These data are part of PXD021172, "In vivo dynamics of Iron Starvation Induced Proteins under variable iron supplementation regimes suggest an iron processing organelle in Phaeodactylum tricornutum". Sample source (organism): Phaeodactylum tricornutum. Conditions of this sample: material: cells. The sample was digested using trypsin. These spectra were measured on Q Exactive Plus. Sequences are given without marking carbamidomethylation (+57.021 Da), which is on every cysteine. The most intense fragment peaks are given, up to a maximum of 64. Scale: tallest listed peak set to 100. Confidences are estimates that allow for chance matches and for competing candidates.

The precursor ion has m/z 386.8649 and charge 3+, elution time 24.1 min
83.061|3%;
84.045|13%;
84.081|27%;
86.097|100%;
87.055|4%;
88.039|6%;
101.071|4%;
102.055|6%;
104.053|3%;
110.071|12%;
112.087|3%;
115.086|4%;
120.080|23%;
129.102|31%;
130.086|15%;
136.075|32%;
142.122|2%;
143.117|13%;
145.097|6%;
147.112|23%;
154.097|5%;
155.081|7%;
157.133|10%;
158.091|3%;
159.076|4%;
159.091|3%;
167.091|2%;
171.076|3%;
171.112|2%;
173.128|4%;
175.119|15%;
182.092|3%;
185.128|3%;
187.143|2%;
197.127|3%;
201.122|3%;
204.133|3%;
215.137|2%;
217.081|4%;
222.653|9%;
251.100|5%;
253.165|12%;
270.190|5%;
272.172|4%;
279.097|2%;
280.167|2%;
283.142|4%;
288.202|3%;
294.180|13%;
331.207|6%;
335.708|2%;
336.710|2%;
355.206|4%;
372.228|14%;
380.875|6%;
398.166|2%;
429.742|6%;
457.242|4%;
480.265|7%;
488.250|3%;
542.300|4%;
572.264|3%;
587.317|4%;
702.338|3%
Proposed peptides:
1. LRTTDDYFK (99%)
Mods: none | Chemical formula: C52H79N13O17 | Intensity explained: 59% | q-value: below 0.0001 | Protein: Redoxin domain-containing protein (PTTT1_LOCUS50639, A0A8J9TMY5) | Residues: 73-81 | Protein's organism: Phaeodactylum tricornutum | Neutral mass: 1157.573 Da | Stretches of unproven order: L1-R2, T3-D5
Annotated peaks:
- y1 +K, 147.112
- y2 +F, 294.180
- y3 +Y, 457.242
- y4 +D, 572.264
- b2 +LR, 270.190
- b5 +TTD, 587.317
- b6 +D, 702.338
- y1-H2O, 129.102
- y1-NH3, 130.086
- b2-NH3, 253.165
- int TD, 217.081
- int DY-CO, 251.100
- int DY, 279.097
- imm K-NH3, 84.081
- imm L/I, 86.097
- imm D, 88.039
- imm R-NH3, 112.087
- imm F, 120.080
- imm Y, 136.075